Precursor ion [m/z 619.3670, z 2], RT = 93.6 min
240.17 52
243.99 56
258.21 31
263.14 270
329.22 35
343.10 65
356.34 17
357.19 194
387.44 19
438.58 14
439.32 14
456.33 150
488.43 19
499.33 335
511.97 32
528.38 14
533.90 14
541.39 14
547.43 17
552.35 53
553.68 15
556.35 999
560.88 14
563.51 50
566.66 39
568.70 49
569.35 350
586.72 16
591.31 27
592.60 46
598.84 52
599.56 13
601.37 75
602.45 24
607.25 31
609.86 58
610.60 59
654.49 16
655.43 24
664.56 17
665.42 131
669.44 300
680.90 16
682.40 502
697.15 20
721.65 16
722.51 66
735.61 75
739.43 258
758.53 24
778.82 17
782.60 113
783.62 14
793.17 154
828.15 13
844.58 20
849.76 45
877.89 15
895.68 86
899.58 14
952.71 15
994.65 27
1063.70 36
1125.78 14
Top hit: [+57.0215]-ADVLLLGPQVR [70%]; something else [30%]
Precursor neutral mass: 1236.719 Da
Identified fragments: 243.99 = b2; 343.10 = b3; 456.33 = b4; 499.33 = y4; 552.35 = b5-NH3; 556.35 = y5; 569.35 = b5; 610.60 = p-H2O++; 665.42 = b6-NH3; 669.44 = y6; 682.40 = b6; 739.43 = b7; 782.60 = y7; 783.62 = y7 iso1; 895.68 = y8; 994.65 = y9; 1063.70 = b10

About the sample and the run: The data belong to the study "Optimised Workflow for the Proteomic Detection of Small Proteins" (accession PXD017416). The sample was obtained from Bacillus subtilis subsp. subtilis str. 168. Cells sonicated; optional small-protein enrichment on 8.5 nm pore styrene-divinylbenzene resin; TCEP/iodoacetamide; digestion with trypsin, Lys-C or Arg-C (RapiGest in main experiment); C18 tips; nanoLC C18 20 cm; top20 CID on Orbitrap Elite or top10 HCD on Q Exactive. The digestion used trypsin. Ions fragmented via CID. Low-resolution MS/MS; allow 0.5 m/z on fragment masses.